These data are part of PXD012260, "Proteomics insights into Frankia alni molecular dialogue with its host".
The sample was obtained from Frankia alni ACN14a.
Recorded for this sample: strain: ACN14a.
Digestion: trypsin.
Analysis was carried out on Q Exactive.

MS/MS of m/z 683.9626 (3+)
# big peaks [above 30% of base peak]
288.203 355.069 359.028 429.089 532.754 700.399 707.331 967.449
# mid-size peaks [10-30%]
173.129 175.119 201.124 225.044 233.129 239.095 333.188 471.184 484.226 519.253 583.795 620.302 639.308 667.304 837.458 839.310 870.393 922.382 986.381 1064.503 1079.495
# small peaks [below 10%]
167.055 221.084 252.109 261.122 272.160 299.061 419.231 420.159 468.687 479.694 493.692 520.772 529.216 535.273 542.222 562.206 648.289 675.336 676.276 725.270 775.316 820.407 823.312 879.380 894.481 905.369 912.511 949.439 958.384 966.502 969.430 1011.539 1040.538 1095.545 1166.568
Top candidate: YM[Oxidation]HNYNFPPYSTGETGR, 99%
Precursor mass error: -1.3 ppm
Intensity explained: 47%
Bonds covered: 11 of 16
Protein's organism: Frankia alni
Residues the ladder does not order: Y1-N4, G13-E14, T15-G16
Assigned peaks: 967.449 is y9; 532.754 is y10(2+); 707.331 is y7; 870.393 is y8; 986.381 is b7; 1064.503 is y10; 175.119 is y1; 484.226 is y9(2+); 620.302 is y6; 839.310 is b6; 519.253 is y5; 922.382 is b7-CH4SO; 233.129 is internal-PY-CO; 333.188 is y3; 725.270 is b5; 562.206 is b4; 949.439 is y9-H2O; 775.316 is b6-CH4SO; 420.159 is b6(2+); 958.384 is a7; 261.122 is internal-PY; 493.692 is b7(2+); 529.216 is internal-HNYN; 542.222 is b8(2+); 252.109 is internal-HN